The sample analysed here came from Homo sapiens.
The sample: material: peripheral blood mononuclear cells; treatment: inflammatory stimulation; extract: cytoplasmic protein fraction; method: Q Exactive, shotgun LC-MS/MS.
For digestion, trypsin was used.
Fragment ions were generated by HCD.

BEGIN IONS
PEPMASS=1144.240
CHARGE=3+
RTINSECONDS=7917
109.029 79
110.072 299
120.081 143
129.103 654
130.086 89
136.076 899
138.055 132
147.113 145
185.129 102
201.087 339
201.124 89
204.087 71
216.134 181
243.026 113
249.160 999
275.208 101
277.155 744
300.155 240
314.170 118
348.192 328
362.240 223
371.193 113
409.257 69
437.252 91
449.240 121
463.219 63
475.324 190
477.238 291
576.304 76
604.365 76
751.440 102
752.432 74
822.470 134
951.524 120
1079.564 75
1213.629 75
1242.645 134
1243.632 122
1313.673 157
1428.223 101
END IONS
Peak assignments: 249.160 = a2, 136.076 = imm Y, 277.155 = b2, 129.103 = y1-H2O, 201.087 = int AE, 348.192 = b3, 477.238 = b4, 300.155 = int AEV, 362.240 = y3, 475.324 = y4, 216.134 = int SK, 1313.673 = y11, 147.113 = y1, 120.081 = imm F, 822.470 = y7, 1242.645 = y10, 1243.632 = b12-H2O, 449.240 = a4, 951.524 = y8, 314.170 = int LAE, 371.193 = int AEVA, 751.440 = y6, 185.129 = int LA, 275.208 = y2, 1428.223 = y26(2+), 130.086 = y1-NH3, 201.124 = int IS, 604.365 = y5, 576.304 = b5, 1213.629 = y21(2+), 1079.564 = y9
Candidate sequences:
1. YLAEVAAGDDKKGIVDQ[Deamidated]SQQAYQEAFEISKK | very low, 35%
2. YLAEVAAGDDKKGIVDQSQ[Deamidated]QAYQEAFEISKK | very low, 30%
3. YLAEVAAGDDKKGIVDQSQQ[Deamidated]AYQEAFEISKK | very low, 30%
The fragments leave the site open.
From protein: 14-3-3 protein zeta/delta (YWHAZ, P63104)